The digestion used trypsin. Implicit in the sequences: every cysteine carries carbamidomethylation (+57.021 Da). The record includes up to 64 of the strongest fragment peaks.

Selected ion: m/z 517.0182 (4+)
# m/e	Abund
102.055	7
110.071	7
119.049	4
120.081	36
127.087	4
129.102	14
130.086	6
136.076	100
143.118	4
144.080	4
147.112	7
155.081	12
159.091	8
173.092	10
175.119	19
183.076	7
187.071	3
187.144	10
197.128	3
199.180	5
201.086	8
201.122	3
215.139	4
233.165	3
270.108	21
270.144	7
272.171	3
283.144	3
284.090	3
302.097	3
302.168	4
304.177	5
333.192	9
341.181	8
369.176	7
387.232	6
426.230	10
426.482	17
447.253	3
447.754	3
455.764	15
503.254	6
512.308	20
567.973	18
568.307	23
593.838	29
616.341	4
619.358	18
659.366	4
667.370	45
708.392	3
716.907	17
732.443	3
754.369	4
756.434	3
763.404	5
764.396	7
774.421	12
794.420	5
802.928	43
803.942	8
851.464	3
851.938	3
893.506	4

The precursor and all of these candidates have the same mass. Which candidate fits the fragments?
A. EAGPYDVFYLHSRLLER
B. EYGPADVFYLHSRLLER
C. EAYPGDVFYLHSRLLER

(C)
Compare the matched b and y ions: 10 for A, 9 for B and 13 for C.

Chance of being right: 99%
Assignments:
a1: 102.055
Imm-H: 110.071
Imm-F: 120.081
internal PG-28: 127.087
Imm-Y: 136.076
internal PG: 155.081
a2: 173.092
y1: 175.119
b2-18: 183.076
b2: 201.086
internal PGD: 270.108
y7^3: 304.177
internal PGDV: 369.176
y6^2: 387.232
y14^4: 426.230
y14^4+i: 426.482
y7-17^2: 447.253
y7-17^2+i: 447.754
y7^2: 455.764
y8^2: 512.308
y14^3: 567.973
y14^3+i: 568.307
y9^2: 593.838
y10^2: 667.370
y11-17^2: 708.392
y11^2: 716.907
y6-17: 756.434
y12^2: 774.421
y13-17^2: 794.420
y13^2: 802.928
y14^2: 851.464
y7-17: 893.506